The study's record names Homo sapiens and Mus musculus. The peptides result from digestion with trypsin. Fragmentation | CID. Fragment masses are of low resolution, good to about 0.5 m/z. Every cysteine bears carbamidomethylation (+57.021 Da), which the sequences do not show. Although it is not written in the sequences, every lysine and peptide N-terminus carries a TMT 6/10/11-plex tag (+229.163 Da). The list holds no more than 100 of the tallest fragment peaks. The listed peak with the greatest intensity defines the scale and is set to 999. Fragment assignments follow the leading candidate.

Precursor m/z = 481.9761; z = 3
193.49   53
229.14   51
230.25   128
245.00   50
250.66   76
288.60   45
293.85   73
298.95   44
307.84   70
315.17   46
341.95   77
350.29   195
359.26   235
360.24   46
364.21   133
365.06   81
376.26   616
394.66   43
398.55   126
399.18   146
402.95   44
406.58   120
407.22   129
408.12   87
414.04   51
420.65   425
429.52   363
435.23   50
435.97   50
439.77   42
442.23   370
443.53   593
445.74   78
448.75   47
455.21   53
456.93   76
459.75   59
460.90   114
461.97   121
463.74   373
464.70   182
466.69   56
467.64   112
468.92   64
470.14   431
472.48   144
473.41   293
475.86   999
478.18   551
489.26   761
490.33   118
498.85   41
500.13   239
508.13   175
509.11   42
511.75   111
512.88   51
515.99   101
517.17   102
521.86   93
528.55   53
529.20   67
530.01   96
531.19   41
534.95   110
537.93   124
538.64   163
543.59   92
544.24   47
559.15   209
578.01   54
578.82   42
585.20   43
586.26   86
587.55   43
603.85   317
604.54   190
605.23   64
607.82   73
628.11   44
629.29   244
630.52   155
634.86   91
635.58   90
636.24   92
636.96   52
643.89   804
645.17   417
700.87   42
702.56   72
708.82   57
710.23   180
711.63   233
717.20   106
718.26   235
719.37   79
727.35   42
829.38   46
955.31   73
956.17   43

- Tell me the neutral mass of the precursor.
  That works out to 1442.906 Da: (m/z − 1.00728) × 3.

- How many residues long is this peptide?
  Length: 8 residues.

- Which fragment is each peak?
  376.26: y1 | 604.54: y3 | 530.01: y7++ | 517.17: b2 | 727.35: b4 | 364.21: b4++ | 420.65: b5++ | 478.18: b6++ | 534.95: b7++ | 359.26: y4++ or y1-NH3 | 489.26: y2 or a2 | 586.26: a3 or y3-H2O

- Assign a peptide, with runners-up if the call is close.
  - RMPLLDIK, good, 90%
- MPLRLDIK, speculative, 10%
Another sequence also explains some of the peaks.